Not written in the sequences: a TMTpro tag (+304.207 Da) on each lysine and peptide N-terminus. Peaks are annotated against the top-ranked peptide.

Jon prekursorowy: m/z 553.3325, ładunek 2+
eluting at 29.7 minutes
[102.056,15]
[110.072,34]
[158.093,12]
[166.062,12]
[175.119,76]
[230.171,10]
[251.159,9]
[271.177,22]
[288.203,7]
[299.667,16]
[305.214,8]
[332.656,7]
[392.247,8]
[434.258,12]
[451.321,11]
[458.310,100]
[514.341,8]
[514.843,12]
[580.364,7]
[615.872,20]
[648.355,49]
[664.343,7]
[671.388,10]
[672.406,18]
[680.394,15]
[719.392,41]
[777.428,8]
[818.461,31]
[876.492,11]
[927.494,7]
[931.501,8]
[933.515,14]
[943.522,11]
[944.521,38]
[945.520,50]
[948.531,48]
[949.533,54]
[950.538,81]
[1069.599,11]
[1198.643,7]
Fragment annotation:
| m/z | ion |
|---|---|
| 175.119 | y1+ +R |
| 288.203 | y2+ +L |
| 458.310 | y4+ +AV |
| 672.406 | y6+ +VD |
| 434.258 | b1+ +E |
| 648.355 | b3+ +VD |
| 719.392 | b4+ +A |
| 818.461 | b5+ +V |
| 158.093 | y1-NH3+ |
| 271.177 | y2-NH3+ |
| 102.056 | imm. E |
| 305.214 | intact tag |
Best match: EVDAVLR
Match confidence: strong, 95%
Other contenders: nothing close
Formula: C42[13C]7H85N11[15N]2O15
Share of listed intensity explained: 42%
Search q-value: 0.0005
Neutral mass: 1104.650 Da
Order not fixed by the main ion series: V2-D3

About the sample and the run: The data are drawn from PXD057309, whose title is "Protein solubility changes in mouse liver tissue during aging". The analysed material came from Mus musculus. Recorded for this sample: run type: fraction series; material: liver; fraction: 22. Enzymatic digestion was performed using trypsin. Which instrument and fragmentation? Orbitrap Exploris 480 and HCD.